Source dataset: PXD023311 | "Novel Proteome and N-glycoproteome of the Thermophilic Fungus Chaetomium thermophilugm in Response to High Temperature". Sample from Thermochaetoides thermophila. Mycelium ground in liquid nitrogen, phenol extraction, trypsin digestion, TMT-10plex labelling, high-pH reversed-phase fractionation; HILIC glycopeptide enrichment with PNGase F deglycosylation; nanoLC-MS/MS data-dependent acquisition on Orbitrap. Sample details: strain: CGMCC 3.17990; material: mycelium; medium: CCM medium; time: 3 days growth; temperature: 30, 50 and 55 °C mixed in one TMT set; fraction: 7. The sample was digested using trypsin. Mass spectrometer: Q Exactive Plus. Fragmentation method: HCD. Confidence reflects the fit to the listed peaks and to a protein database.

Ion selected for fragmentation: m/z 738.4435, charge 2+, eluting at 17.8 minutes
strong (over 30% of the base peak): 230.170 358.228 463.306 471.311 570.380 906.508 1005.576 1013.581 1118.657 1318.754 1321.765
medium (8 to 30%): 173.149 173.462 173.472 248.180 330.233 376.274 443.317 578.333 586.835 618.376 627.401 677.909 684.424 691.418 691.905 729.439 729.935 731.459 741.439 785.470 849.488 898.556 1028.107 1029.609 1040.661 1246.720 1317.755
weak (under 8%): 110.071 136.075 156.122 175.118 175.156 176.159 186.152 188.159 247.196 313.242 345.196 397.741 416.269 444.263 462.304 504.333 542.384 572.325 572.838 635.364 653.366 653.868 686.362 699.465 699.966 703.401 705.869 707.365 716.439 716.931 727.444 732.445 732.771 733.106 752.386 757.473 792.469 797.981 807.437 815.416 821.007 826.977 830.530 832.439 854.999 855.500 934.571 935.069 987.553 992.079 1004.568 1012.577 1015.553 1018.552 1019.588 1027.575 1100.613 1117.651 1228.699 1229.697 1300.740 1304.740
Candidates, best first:
#1 [TMT6plex]-QIVGGTLDSK[TMT6plex] | confident
Modifications: a TMT 6/10/11-plex tag on the N-terminus and a TMT 6/10/11-plex tag on K10
Chemical formula: C59[13C]8H116N14[15N]2O20
Calculated mass: 1474.8761 Da
Cleavages seen: 9 of 9
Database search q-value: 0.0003
Measured neutral mass: 1474.872 Da
What each peak is:
230.170 → whole tag
330.233 → a1
358.228 → b1
376.274 → y1
443.317 → a2
463.306 → y2
471.311 → b2
542.384 → a3
570.380 → b3
578.333 → y3
627.401 → b4
684.424 → b5
691.418 → y4
729.439 → precursor-H2O++
729.935 → precursor-NH3++
757.473 → a6
785.470 → b6
792.469 → y5
849.488 → y6
898.556 → b7
906.508 → y7
1005.576 → y8
1013.581 → b8
1100.613 → b9
1118.657 → y9